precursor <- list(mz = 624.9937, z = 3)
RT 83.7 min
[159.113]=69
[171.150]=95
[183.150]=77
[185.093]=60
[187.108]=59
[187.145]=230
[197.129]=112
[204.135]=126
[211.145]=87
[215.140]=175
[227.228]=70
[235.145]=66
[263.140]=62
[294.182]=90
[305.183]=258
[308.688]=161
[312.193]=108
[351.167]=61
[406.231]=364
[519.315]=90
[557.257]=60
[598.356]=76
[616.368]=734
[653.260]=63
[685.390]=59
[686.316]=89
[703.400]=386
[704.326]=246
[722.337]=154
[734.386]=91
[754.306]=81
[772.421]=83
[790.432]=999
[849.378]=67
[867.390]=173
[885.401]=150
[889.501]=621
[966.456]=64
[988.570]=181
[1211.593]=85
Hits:
1. LTESGSFYVVSSPLTTGK: 99%
Modified residues: none
Formula: C84H133N19O29
Theoretical neutral mass: 1871.9517 Da
Error: +4.1 ppm
Matched intensity: 89%
Source protein: Uncharacterized protein (LOC108179134, A0AC58IMU3)
Position in protein: 2078-2095
Observed mass: 1871.959 Da
Residues the ladder does not order: L1-T2, E3-F7, G17-K18
Peaks accounted for:
m/z 204.14: y2
m/z 305.18: y3
m/z 406.23: y4
m/z 519.32: y5
m/z 616.37: y6
m/z 308.69: y6 2+
m/z 703.40: y7
m/z 790.43: y8
m/z 889.50: y9
m/z 988.57: y10
m/z 215.14: b2
m/z 722.34: b7
m/z 885.40: b8
m/z 187.11: y2-NH3
m/z 598.36: y6-H2O
m/z 685.39: y7-H2O
m/z 772.42: y8-H2O
m/z 197.13: b2-H2O
m/z 557.26: b6-H2O
m/z 704.33: b7-H2O
m/z 867.39: b8-H2O
m/z 966.46: b9-H2O
m/z 187.15: a2
m/z 183.15: internal PL-CO
m/z 185.09: internal SP
m/z 211.15: internal PL
m/z 235.15: internal YV-CO
m/z 263.14: internal YV
m/z 294.18: internal PLT-H2O
m/z 312.19: internal PLT

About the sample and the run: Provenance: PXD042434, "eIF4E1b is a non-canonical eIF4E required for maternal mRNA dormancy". Species: Danio rerio. The sample was digested using trypsin. The fragments were produced by HCD.